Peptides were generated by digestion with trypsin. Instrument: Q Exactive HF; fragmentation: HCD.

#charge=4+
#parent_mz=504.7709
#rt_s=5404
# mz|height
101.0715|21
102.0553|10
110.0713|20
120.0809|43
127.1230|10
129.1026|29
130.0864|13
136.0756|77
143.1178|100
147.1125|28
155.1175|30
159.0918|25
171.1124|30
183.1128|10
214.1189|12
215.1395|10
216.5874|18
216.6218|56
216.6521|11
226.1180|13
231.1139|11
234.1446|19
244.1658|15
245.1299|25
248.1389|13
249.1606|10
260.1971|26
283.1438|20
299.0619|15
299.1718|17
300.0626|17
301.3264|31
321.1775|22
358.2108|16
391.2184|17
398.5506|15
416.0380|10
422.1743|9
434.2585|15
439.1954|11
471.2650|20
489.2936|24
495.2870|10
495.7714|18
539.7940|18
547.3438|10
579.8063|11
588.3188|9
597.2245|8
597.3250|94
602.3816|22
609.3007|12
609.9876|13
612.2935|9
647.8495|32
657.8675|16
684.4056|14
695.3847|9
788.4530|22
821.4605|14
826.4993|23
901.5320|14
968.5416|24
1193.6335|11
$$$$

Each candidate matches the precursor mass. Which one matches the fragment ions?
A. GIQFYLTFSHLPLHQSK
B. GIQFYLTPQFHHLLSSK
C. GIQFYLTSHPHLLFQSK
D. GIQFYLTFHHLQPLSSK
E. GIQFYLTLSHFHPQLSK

Answer: B
b and y ions matched in the spectrum: 9 for A, 15 for B, 9 for C, 11 for D and 9 for E.

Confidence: 99%
Ion assignments:
imm. Q 101.0715
imm. H 110.0713
imm. F 120.0809
y1-18 129.1026
y1-17 130.0864
imm. Y 136.0756
a2 143.1178
y1 147.1125
b2 171.1124
int LT 215.1395
int PQ 226.1180
y2 234.1446
b3 299.1718
y3 321.1775
y10(3+) 398.5506
y4 434.2585
int QFY 439.1954
y9-18(2+) 539.7940
y5 547.3438
y10-18(2+) 588.3188
y10(2+) 597.3250
b5 609.3007
y11(2+) 647.8495
y6 684.4056
y12-18(2+) 695.3847
y7 821.4605
y8 968.5416
y10 1193.6335